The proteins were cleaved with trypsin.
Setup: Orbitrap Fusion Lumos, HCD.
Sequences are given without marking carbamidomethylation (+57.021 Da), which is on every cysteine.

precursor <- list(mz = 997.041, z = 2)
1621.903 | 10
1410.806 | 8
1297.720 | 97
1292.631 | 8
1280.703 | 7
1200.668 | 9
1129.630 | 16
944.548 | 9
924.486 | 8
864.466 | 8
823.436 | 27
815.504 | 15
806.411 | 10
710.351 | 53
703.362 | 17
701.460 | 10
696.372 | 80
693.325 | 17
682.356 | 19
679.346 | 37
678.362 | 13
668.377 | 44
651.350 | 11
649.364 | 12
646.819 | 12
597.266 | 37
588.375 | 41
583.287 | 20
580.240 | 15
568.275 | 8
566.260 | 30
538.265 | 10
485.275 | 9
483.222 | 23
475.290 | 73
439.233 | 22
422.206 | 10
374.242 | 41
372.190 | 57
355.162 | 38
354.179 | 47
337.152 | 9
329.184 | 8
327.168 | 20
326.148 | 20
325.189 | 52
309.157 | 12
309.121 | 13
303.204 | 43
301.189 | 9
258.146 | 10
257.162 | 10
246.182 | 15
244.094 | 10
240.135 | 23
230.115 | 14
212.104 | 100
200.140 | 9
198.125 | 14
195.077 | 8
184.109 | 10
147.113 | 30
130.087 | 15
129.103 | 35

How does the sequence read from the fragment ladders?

Precursor (2+) at m/z 997.041: neutral mass 1992.067 Da.

y fragments, read from the C-terminus, starting with one water and one proton (19.018):
y1 147.113: +128.095 = K
y2 246.182: +99.069 = V
y3 303.204: +57.022 = G
y4 374.242: +71.038 = A
y5 475.290: +101.048 = T
y6 588.375: +113.085 = L/I
y7 701.460: +113.085 = L/I
y8 815.504: +114.044 = N
y9 944.548: +129.044 = E
y11 1129.630: +185.082 = a gap (could be A + N, or G + Q, in either order)
y12 1200.668: +71.038 = A
y13 1297.720: +97.052 = P
y14 1410.806: +113.086 = L/I
y16 1621.903: +211.097 = a gap (could be N + P, in either order)
Interval from the last y ion to the full peptide (MH+): 371.17 = a gap, left open

Beginning at a proton (1.007), read the b ions from the N-terminus:
b2 258.146: +257.139 = a gap (could be E + K, or R + T, in either order)
b3 372.190: +114.044 = N
b5 583.287: +211.097 = a gap (could be N + P, in either order)
b6 696.372: +113.085 = L/I
b8 864.466: +168.094 = a gap (could be A + P, in either order)
b? 1292.631: +428.165 = a gap, left open

Partial sequence: [257.139]N[211.097]LPA[185.082]ENLLTAGVK. Read L as L or I.

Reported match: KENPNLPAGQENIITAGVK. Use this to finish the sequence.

257.139 = KE (calculated 257.138)
211.097 = PN (calculated 211.096)
185.082 = GQ (calculated 185.080)
The peptide's calculated mass is 1992.064 Da.

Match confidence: 0.99
Explained peaks: 129.103 = y(1)-H2O | 130.087 = y(1)-NH3 | 147.113 = y(1) | 184.109 = internal NP-CO | 212.104 = internal NP | 230.115 = internal TAG | 240.135 = b(2)-H2O | 244.094 = internal EN | 246.182 = y(2) | 258.146 = b(2) | 303.204 = y(3) | 325.189 = internal PNL | 326.148 = internal NPN | 329.184 = internal TAGV | 354.179 = b(3)-H2O | 355.162 = b(3)-NH3 | 372.190 = b(3) | 374.242 = y(4) | 439.233 = internal NPNL | 475.290 = y(5) | 483.222 = internal PAGQE | 566.260 = b(5)-NH3 | 583.287 = b(5) | 588.375 = y(6) | 597.266 = internal PAGQEN | 646.819 = b(12)++ | 649.364 = y(13)++ | 668.377 = a(6) | 678.362 = b(6)-H2O | 679.346 = b(6)-NH3 | 696.372 = b(6) | 701.460 = y(7) | 703.362 = b(13)++ | 815.504 = y(8) | 864.466 = b(8) | 924.486 = y(18)-NH3++ | 944.548 = y(9) | 1129.630 = y(11) | 1200.668 = y(12) | 1280.703 = y(13)-NH3 | 1292.631 = b(12) | 1297.720 = y(13) | 1410.806 = y(14) | 1621.903 = y(16)